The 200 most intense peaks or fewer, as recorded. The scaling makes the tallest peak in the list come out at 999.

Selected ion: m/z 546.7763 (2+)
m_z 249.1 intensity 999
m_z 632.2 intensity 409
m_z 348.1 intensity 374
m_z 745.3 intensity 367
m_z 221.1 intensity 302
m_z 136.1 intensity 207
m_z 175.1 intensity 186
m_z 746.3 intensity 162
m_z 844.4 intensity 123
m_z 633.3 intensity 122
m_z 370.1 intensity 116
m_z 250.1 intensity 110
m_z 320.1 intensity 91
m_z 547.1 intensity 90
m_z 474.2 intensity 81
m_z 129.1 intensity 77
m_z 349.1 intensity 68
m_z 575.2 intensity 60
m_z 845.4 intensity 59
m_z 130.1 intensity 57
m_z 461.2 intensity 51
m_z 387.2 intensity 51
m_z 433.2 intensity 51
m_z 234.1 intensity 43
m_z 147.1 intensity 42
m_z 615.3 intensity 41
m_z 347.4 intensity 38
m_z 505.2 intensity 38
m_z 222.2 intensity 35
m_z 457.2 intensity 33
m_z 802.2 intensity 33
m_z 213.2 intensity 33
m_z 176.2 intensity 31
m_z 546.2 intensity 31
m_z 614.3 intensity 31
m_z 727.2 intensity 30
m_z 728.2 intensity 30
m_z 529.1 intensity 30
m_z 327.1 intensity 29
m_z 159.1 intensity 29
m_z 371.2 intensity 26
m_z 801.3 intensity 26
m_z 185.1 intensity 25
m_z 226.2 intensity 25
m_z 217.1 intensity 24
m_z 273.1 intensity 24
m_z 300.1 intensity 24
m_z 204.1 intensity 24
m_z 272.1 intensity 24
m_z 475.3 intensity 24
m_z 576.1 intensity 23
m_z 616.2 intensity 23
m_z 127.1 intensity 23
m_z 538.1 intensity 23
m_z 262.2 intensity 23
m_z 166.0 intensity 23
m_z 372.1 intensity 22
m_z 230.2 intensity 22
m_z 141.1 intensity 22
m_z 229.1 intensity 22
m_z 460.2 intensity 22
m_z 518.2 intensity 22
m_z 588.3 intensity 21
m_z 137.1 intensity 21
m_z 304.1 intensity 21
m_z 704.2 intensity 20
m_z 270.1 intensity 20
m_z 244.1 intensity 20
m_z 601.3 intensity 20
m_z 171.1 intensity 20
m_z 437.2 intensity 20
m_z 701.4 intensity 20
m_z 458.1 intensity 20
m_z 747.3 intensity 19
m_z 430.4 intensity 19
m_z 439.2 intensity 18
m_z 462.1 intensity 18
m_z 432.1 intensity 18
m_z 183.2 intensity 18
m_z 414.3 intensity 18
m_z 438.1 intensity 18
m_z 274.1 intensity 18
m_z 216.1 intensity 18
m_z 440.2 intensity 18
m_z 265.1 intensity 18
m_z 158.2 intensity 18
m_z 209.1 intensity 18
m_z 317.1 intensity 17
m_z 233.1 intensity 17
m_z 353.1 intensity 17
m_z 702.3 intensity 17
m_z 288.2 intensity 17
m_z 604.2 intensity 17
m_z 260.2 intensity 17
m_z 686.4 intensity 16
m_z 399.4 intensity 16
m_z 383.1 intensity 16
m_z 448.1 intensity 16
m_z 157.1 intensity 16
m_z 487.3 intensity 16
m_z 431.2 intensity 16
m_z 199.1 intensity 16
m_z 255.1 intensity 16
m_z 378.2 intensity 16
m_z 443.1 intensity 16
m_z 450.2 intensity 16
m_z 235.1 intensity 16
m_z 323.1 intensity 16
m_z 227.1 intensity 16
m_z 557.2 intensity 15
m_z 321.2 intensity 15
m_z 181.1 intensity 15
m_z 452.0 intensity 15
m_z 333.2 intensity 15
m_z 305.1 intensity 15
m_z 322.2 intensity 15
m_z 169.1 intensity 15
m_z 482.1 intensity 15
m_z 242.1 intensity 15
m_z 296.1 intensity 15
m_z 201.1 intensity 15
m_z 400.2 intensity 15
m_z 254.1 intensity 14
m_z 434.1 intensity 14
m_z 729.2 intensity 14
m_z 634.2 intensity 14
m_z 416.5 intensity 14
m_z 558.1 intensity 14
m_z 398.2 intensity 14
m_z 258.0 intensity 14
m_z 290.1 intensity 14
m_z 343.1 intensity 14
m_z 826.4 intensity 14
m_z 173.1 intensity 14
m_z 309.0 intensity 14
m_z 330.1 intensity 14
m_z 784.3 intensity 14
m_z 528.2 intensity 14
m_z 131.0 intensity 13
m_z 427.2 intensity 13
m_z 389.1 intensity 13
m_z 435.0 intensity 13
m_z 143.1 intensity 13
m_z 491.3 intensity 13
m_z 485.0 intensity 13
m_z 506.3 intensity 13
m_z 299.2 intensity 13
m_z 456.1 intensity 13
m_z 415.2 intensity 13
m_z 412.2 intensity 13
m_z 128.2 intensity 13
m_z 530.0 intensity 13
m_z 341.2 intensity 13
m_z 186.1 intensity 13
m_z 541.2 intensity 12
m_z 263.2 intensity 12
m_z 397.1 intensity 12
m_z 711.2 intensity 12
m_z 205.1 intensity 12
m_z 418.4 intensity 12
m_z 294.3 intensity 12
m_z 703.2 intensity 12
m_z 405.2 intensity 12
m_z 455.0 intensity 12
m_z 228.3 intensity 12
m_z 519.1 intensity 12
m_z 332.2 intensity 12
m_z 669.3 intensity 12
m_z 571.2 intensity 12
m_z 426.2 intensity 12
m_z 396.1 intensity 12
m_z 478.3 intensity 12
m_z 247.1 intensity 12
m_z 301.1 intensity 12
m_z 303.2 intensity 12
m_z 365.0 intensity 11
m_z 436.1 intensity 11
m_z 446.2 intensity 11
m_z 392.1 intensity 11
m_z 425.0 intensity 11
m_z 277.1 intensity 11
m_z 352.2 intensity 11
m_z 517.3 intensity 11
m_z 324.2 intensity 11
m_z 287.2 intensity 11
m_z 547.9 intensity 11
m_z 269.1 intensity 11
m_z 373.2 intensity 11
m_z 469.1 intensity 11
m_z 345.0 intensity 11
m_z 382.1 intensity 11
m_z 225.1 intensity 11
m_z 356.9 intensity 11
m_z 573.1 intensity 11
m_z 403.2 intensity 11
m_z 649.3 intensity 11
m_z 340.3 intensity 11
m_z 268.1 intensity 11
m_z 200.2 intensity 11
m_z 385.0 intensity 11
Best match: (-17.03)-QHVLGTSPDR (secure, 99%)
Molecular formula: C46H73N15O16
Monoisotopic mass: 1091.5360 Da
Error: +1.9 ppm
Bond coverage: 7 of 9
From protein: Protein THEM6 (Them6, Q80ZW2)
Residues: 153-162
Species: Mus musculus
Measured neutral mass: 1091.538 Da
What each peak is: b2 at 249.1 | y6 at 632.2 | b3 at 348.1 | y7 at 745.3 | a2 at 221.1 | y1 at 175.1 | y7 13C at 746.3 | y8 at 844.4 | y6 13C at 633.3 | y3-NH3 at 370.1 | a3 at 320.1 | y4 at 474.2 | y5 at 575.2 | y8 13C at 845.4 | b4 at 461.2 | y3 at 387.2 | a4 at 433.2 | y6-NH3 at 615.3 | y4-NH3 at 457.2 | y6-H2O at 614.3 | y3-NH3 13C at 371.2 | y2-NH3 at 273.1 | y2-H2O at 272.1 | y4 13C at 475.3 | y5 13C at 576.1 | b5 at 518.2 | b6-H2O at 601.3 | b4 13C at 462.1

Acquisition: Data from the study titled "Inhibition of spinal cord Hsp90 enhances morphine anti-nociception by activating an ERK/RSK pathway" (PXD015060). Sample origin: Mus musculus. Sample conditions: material: spinal cord lysate; extract: SDS-PAGE gel slice, in-gel trypsin digest. Tandem mass spectra were obtained on Orbitrap Fusion Lumos. Expect fragment mass errors of up to 0.5 m/z.